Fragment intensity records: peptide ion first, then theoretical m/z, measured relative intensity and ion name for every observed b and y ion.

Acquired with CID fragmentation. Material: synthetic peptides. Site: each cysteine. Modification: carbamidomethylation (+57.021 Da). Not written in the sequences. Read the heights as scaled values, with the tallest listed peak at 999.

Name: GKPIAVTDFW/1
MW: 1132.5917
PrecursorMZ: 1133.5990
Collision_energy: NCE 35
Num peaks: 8
467.193 50 y3
566.366 200 b6
568.240 40 y4
667.309 140 y5
738.346 60 y6
782.441 430 b8
929.509 999 b9
948.483 579 y8

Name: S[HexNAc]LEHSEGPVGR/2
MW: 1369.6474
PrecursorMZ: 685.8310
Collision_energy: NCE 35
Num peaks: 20
232.140 120 y2
331.209 20 y3
404.203 20 b2
419.712 899 y8^2+
428.262 170 y4
484.233 659 y9^2+
485.283 999 y5
533.245 80 b3
540.775 70 y10^2+
570.264 30 b9^2+
614.326 290 y6
670.304 160 b4
701.358 809 y7
757.336 70 b5
838.417 579 y8
886.379 300 b6
943.400 40 b7
967.459 340 y9
1139.521 90 b9
1196.543 20 b10

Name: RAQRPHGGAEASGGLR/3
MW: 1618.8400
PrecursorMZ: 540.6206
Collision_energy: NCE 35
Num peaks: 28
175.119 106 y1
228.146 21 b2
256.656 64 b4^2+
356.204 64 b3
373.712 85 b6^2+
402.246 106 y4
430.734 42 b8^2+
437.723 21 y10^2+
466.252 64 b9^2+
489.278 128 y5
506.252 85 y11^2+
512.305 128 b4
530.773 468 b10^2+
554.778 42 y12^2+
560.315 361 y6
566.292 106 b11^2+
609.808 64 b12^2+
632.829 64 y13^2+
638.319 149 b13^2+
666.829 999 b14^2+
689.358 149 y7
696.858 128 y14^2+
723.371 531 b15^2+
732.377 659 y15^2+
760.395 85 y8
817.416 149 y9
874.438 383 y10
1108.549 106 y12

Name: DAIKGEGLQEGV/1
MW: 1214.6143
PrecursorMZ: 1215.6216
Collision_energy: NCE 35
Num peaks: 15
428.250 50 b4
432.209 30 y4
485.272 430 b5
602.314 40 y6
614.314 549 b6
671.336 120 b7
731.357 40 y7
784.420 260 b8
788.378 609 y8
912.479 410 b9
916.473 999 y9
1029.557 360 y10
1041.521 799 b10
1098.543 280 b11
1100.595 889 y11